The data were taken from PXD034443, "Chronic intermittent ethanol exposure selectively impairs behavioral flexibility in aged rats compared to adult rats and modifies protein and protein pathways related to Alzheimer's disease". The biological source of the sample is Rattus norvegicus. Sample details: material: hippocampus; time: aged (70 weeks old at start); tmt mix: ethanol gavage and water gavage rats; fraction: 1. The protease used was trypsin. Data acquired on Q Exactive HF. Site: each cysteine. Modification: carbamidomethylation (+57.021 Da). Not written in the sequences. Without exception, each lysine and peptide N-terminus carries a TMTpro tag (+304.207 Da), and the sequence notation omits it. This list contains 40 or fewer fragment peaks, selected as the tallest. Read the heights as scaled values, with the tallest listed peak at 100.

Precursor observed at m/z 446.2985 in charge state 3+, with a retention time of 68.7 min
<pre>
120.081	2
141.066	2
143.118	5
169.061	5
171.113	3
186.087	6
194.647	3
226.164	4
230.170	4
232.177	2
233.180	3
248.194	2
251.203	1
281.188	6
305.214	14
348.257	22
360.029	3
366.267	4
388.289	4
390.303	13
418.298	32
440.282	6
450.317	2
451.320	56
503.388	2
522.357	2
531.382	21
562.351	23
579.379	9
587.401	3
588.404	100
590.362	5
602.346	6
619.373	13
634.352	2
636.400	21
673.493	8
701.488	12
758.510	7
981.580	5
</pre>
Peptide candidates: {"LLGLGQK": 0.99}
Calculated mass: 1335.8735 Da
Error: +0.1 ppm
Intensity explained: 79%
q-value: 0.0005
Protein: Nuclear autoantigenic sperm protein (Nasp, Q66HD3)
Residues: 46-52
Taxon: Rattus norvegicus
Stretches of unproven order: none
Explained peaks: 143.12 [internal LG-CO] | 171.11 [internal LG] | 186.09 [internal GQ] | 226.16 [y1++] | 305.21 [tag ion] | 390.30 [a1] | 418.30 [b1] | 451.32 [y1] | 503.39 [a2] | 531.38 [b2] | 562.35 [y2-NH3] | 579.38 [y2] | 588.40 [b3] | 619.37 [y3-NH3] | 636.40 [y3] | 673.49 [a4] | 701.49 [b4] | 758.51 [b5]